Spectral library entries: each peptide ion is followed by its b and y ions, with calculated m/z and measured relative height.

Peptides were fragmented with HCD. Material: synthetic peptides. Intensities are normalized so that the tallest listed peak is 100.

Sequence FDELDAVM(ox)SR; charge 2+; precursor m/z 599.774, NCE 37
moz 175.12, abundance 13, id y1
moz 262.15, abundance 13, id y2
moz 263.10, abundance 100, id b2
moz 290.15, abundance 1, id y5 2+
moz 392.15, abundance 33, id b3
moz 409.19, abundance 18, id y3
moz 505.23, abundance 1, id b4
moz 508.25, abundance 19, id y4
moz 579.29, abundance 34, id y5
moz 620.26, abundance 1, id b5
moz 694.32, abundance 47, id y6
moz 807.40, abundance 16, id y7
moz 936.45, abundance 9, id y8
moz 1051.47, abundance 6, id y9

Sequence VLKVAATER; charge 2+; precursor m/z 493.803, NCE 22
moz 175.12, abundance 5, id y1
moz 213.16, abundance 15, id b2
moz 304.16, abundance 2, id y2
moz 341.25, abundance 13, id b3
moz 387.73, abundance 100, id y7 2+
moz 405.21, abundance 8, id y3
moz 440.32, abundance 22, id b4
moz 444.27, abundance 23, id y8 2+
moz 511.36, abundance 6, id b5
moz 547.28, abundance 48, id y5
moz 582.40, abundance 2, id b6
moz 646.35, abundance 56, id y6
moz 774.45, abundance 31, id y7
moz 812.49, abundance 2, id b8
moz 887.53, abundance 1, id y8

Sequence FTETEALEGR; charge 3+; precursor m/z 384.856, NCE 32
moz 175.12, abundance 53, id y1
moz 181.10, abundance 2, id y3 2+
moz 232.14, abundance 51, id y2
moz 237.64, abundance 3, id y4 2+
moz 249.12, abundance 13, id b2
moz 361.18, abundance 100, id y3
moz 378.17, abundance 2, id b3
moz 474.27, abundance 35, id y4
moz 545.30, abundance 21, id y5
moz 608.26, abundance 3, id b5
moz 674.35, abundance 2, id y6
moz 679.29, abundance 3, id b6

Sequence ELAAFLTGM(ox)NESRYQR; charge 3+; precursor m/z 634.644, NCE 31
moz 175.12, abundance 25, id y1
moz 243.13, abundance 43, id b2
moz 303.18, abundance 2, id y2
moz 314.17, abundance 18, id b3
moz 355.19, abundance 7, id y5 2+
moz 385.21, abundance 6, id b4
moz 466.24, abundance 4, id y3
moz 476.73, abundance 6, id y7 2+
moz 550.25, abundance 4, id y8 2+
moz 578.76, abundance 31, id y9 2+
moz 629.29, abundance 97, id y10 2+
moz 685.83, abundance 98, id y11 2+
moz 709.37, abundance 5, id y5
moz 718.85, abundance 6, id b13 2+
moz 759.36, abundance 100, id y12 2+
moz 794.88, abundance 53, id y13 2+
moz 830.40, abundance 81, id y14 2+
moz 838.42, abundance 2, id y6
moz 886.94, abundance 2, id y15 2+
moz 1156.52, abundance 2, id y9

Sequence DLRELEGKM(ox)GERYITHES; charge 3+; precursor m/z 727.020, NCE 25
moz 106.05, abundance 12, id y1
moz 235.09, abundance 34, id y2
moz 372.15, abundance 62, id y3
moz 473.20, abundance 39, id y4
moz 712.34, abundance 68, id y12 2+
moz 756.39, abundance 25, id b6
moz 813.41, abundance 17, id b7
moz 853.93, abundance 68, id b14 2+
moz 904.45, abundance 84, id b15 2+
moz 941.51, abundance 45, id b8
moz 972.98, abundance 100, id b16 2+

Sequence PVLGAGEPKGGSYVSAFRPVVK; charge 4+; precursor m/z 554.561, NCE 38
moz 147.11, abundance 42, id y1
moz 173.13, abundance 2, id y3 2+
moz 197.13, abundance 100, id b2
moz 246.18, abundance 16, id y2
moz 249.16, abundance 1, id y6 3+
moz 310.21, abundance 12, id b3
moz 367.23, abundance 5, id b4
moz 408.76, abundance 2, id y7 2+
moz 438.27, abundance 4, id b5
moz 442.30, abundance 14, id y4
moz 452.27, abundance 14, id y8 2+
moz 498.95, abundance 5, id y14 3+
moz 501.81, abundance 6, id y9 2+
moz 525.78, abundance 2, id b12 2+
moz 531.30, abundance 10, id y15 3+
moz 583.34, abundance 2, id y10 2+
moz 593.32, abundance 6, id y17 3+
moz 598.40, abundance 9, id y5
moz 607.31, abundance 3, id b13 2+
moz 617.00, abundance 3, id y18 3+
moz 624.33, abundance 12, id b19 3+
moz 624.34, abundance 12, id b7
moz 636.01, abundance 12, id y19 3+
moz 655.37, abundance 2, id y12 2+
moz 673.71, abundance 10, id y20 3+
moz 683.88, abundance 17, id y13 2+
moz 690.38, abundance 4, id b21 3+
moz 745.47, abundance 20, id y6
moz 747.92, abundance 16, id y14 2+
moz 796.45, abundance 39, id y15 2+
moz 816.51, abundance 22, id y7
moz 887.47, abundance 15, id b18 2+
moz 889.48, abundance 6, id y17 2+
moz 903.54, abundance 78, id y8
moz 925.00, abundance 5, id y18 2+
moz 953.51, abundance 21, id y19 2+
moz 1002.61, abundance 15, id y9
moz 1165.67, abundance 3, id y10
moz 1252.70, abundance 2, id y11
moz 1309.73, abundance 3, id y12
moz 1366.75, abundance 14, id y13
moz 1591.90, abundance 2, id y15

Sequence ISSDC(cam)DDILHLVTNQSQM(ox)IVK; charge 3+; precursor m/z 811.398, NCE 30
moz 147.11, abundance 17, id y1
moz 201.12, abundance 72, id b2
moz 246.18, abundance 17, id y2
moz 288.16, abundance 2, id b3
moz 359.27, abundance 9, id y3
moz 403.18, abundance 8, id b4
moz 506.30, abundance 9, id y4
moz 578.75, abundance 15, id b10 2+
moz 634.36, abundance 8, id y5
moz 635.29, abundance 11, id b11 2+
moz 678.24, abundance 4, id b6
moz 707.38, abundance 22, id y12 2+
moz 721.39, abundance 23, id y6
moz 763.92, abundance 11, id y13 2+
moz 793.27, abundance 10, id b7
moz 820.46, abundance 9, id y14 2+
moz 849.45, abundance 11, id y7
moz 877.98, abundance 9, id y15 2+
moz 906.35, abundance 9, id b8
moz 935.49, abundance 18, id y16 2+
moz 963.49, abundance 18, id y8
moz 1015.51, abundance 30, id y17 2+
moz 1064.54, abundance 51, id y9
moz 1073.02, abundance 28, id y18 2+
moz 1116.54, abundance 81, id y19 2+
moz 1156.49, abundance 16, id b10
moz 1160.05, abundance 100, id y20 2+
moz 1163.61, abundance 32, id y10
moz 1269.58, abundance 5, id b11
moz 1276.69, abundance 22, id y11
moz 1413.75, abundance 20, id y12
moz 1526.84, abundance 7, id y13

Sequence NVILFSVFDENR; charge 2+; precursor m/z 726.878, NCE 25
moz 175.12, abundance 13, id y1
moz 214.12, abundance 55, id b2
moz 327.20, abundance 61, id b3
moz 440.29, abundance 23, id b4
moz 680.30, abundance 60, id y5
moz 779.37, abundance 36, id y6
moz 866.40, abundance 72, id y7
moz 1013.47, abundance 100, id y8
moz 1126.55, abundance 73, id y9
moz 1239.64, abundance 64, id y10

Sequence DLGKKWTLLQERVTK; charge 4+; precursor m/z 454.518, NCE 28
moz 147.11, abundance 3, id y1
moz 229.12, abundance 8, id b2
moz 248.16, abundance 1, id y2
moz 252.17, abundance 1, id y4 2+
moz 291.84, abundance 1, id y7 3+
moz 329.54, abundance 1, id y8 3+
moz 347.23, abundance 1, id y3
moz 364.71, abundance 2, id b6 2+
moz 380.72, abundance 2, id y6 2+
moz 415.23, abundance 1, id b7 2+
moz 425.25, abundance 1, id y10 3+
moz 437.26, abundance 11, id y7 2+
moz 467.95, abundance 3, id y11 3+
moz 471.77, abundance 1, id b8 2+
moz 490.28, abundance 1, id b12 3+
moz 493.80, abundance 11, id y8 2+
moz 503.33, abundance 1, id y4
moz 510.64, abundance 2, id y12 3+
moz 523.30, abundance 1, id b13 3+
moz 528.32, abundance 1, id b9 2+
moz 529.65, abundance 100, id y13 3+
moz 542.33, abundance 3, id b5
moz 544.33, abundance 12, id y9 2+
moz 556.99, abundance 8, id b14 3+
moz 567.35, abundance 5, id y14 3+
moz 632.37, abundance 2, id y5
moz 637.37, abundance 8, id y10 2+
moz 701.41, abundance 8, id y11 2+
moz 728.41, abundance 1, id b6
moz 760.43, abundance 4, id y6
moz 873.52, abundance 1, id y7

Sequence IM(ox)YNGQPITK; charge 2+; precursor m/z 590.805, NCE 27
moz 147.11, abundance 5, id y1
moz 248.16, abundance 10, id y2
moz 261.13, abundance 36, id b2
moz 361.24, abundance 1, id y3
moz 424.19, abundance 5, id b3
moz 458.30, abundance 29, id y4
moz 460.75, abundance 1, id y8 2+
moz 534.26, abundance 21, id y9 2+
moz 538.23, abundance 2, id b4
moz 586.36, abundance 1, id y5
moz 595.25, abundance 1, id b5
moz 643.38, abundance 12, id y6
moz 723.31, abundance 5, id b6
moz 757.42, abundance 21, id y7
moz 820.37, abundance 1, id b7
moz 920.48, abundance 100, id y8
moz 933.45, abundance 2, id b8
moz 1034.50, abundance 1, id b9
moz 1067.52, abundance 10, id y9

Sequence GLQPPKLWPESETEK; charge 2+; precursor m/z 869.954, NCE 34
moz 147.11, abundance 31, id y1
moz 171.11, abundance 25, id b2
moz 276.16, abundance 14, id y2
moz 299.17, abundance 19, id b3
moz 377.20, abundance 24, id y3
moz 396.22, abundance 3, id b4
moz 506.25, abundance 3, id y4
moz 593.28, abundance 17, id y5
moz 623.82, abundance 5, id y10 2+
moz 672.35, abundance 18, id y11 2+
moz 720.87, abundance 100, id y12 2+
moz 722.32, abundance 4, id y6
moz 734.46, abundance 7, id b7
moz 819.37, abundance 87, id y7
moz 920.54, abundance 8, id b8
moz 1005.45, abundance 38, id y8
moz 1118.54, abundance 16, id y9
moz 1146.63, abundance 5, id b10
moz 1246.63, abundance 10, id y10
moz 1343.68, abundance 24, id y11
moz 1440.74, abundance 39, id y12